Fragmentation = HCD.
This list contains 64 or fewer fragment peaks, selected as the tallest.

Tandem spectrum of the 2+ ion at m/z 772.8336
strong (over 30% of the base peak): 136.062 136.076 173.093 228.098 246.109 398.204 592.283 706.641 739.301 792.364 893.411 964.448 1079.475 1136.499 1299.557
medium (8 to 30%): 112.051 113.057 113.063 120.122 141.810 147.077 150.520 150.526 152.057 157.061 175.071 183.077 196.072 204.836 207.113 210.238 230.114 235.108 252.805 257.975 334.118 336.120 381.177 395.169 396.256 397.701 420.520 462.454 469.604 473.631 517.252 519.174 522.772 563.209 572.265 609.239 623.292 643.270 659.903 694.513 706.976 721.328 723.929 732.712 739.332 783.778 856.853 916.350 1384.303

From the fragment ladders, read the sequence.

Converting the precursor at m/z 772.8336 (2+) to neutral mass gives 1543.653 Da.

y series | from C-terminus | start H2O + H+ (19.018):
y2 173.093: +154.075 = a gap, perhaps G + P
y3 230.114: +57.021 = G
y5 398.204: +168.090 = a gap, perhaps A + P
y7 592.283: +194.079 = a gap, perhaps G + H
y8 721.328: +129.045 = E
y9 792.364: +71.036 = A
y10 893.411: +101.047 = T
y11 964.448: +71.037 = A
y12 1079.475: +115.027 = D
y13 1136.499: +57.024 = G
y14 1299.557: +163.058 = Y
Step from the last y ion to MH+: 245.10 = a gap, perhaps M + N

b-ion ladder, read starting at the N-terminus, from a single proton (1.007):
b2 175.071: +174.064 = maybe S + S
b3 246.109: +71.038 = A

Sequence with mass gaps: <174.064>AYGDATAE<194.079><168.090>G<154.075>.

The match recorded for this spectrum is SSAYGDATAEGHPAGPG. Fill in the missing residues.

- SS: calculated 174.064, observed 174.064
- GH: calculated 194.080, observed 194.079
- PA: calculated 168.090, observed 168.090
- PG: calculated 154.074, observed 154.075
Whole peptide: calculated 1543.654 Da, measured 1543.653.

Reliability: high, 99%
Fragment matches: 136.076 imm Y; 147.077 a2; 157.061 b2-18; 173.093 y2; 175.071 b2; 207.113 internal AY-28; 228.098 b3-18; 230.114 y3; 235.108 internal AY; 246.109 b3; 336.120 internal YGD; 395.169 internal AEGH; 398.204 y5; 563.209 b6-18; 592.283 y7; 721.328 y8; 792.364 y9; 893.411 y10; 964.448 y11; 1079.475 y12; 1136.499 y13; 1299.557 y14